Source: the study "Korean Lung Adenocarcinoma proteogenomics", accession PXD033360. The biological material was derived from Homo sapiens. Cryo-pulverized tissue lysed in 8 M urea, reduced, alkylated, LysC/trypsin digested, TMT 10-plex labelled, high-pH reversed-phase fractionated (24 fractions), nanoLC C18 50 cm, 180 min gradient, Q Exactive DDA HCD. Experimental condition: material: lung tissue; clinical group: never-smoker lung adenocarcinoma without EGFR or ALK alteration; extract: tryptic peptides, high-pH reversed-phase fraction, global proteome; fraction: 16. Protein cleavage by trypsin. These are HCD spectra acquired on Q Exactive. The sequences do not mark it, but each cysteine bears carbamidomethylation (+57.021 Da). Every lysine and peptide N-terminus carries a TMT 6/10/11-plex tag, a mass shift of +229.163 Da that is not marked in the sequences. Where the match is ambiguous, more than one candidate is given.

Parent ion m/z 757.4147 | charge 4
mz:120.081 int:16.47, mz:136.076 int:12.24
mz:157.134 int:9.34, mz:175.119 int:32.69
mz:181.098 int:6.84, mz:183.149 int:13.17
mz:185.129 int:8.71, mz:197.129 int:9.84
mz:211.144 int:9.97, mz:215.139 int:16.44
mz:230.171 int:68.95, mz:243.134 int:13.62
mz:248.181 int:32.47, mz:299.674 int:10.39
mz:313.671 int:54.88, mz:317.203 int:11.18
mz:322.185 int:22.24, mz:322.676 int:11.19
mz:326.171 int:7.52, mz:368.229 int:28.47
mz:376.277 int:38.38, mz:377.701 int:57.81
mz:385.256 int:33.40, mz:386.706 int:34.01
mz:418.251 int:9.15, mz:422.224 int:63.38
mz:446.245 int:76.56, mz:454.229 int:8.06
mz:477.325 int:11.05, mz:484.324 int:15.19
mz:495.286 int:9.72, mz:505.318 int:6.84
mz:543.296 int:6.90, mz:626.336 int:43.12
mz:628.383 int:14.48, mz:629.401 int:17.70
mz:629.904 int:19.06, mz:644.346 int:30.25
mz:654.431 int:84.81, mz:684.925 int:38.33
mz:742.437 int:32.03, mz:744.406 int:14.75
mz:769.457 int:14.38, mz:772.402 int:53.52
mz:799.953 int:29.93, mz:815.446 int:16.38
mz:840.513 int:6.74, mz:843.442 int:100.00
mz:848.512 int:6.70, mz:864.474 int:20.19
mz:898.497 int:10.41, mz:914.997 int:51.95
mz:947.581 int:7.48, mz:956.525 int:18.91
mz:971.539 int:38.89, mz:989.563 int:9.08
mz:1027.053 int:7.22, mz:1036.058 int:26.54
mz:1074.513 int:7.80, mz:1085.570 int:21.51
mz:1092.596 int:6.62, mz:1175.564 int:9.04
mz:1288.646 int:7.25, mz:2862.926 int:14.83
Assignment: SEPTQALELTEDDIKEDGIVPLR (high, 99%)
Elemental formula: C126[13C]8H222N30[15N]2O46; Calculated monoisotopic mass: 3025.6225 Da; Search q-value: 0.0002; Source protein: Thioredoxin-like protein 1 (TXNL1, O43396); Location: 212-234; Residues the ladder does not order: G18-I19, P21-L22
Ion assignments:
843.442: b6
654.431: y6
446.245: b2
230.171: whole tag
772.402: b5
914.997: y14++
626.336: b4-H2O
971.539: y15++
684.925: y10++
385.256: y3
175.119: y1
742.437: y11++
644.346: b4
799.953: y12++
368.229: y3-NH3
1036.058: y16++
1085.570: b8
864.474: y13++
956.525: b7
215.139: int(LT)
815.446: a6
484.324: y4
744.406: a5
628.383: y9++
769.457: y7
243.134: int(LE)
183.149: int(PL-CO)
317.203: b1
898.497: y8
211.144: int(PL)
197.129: int(VP)
157.134: int(AL-CO)
418.251: a2
185.129: int(AL)
1027.053: y16-H2O++
543.296: b3
1092.596: y17++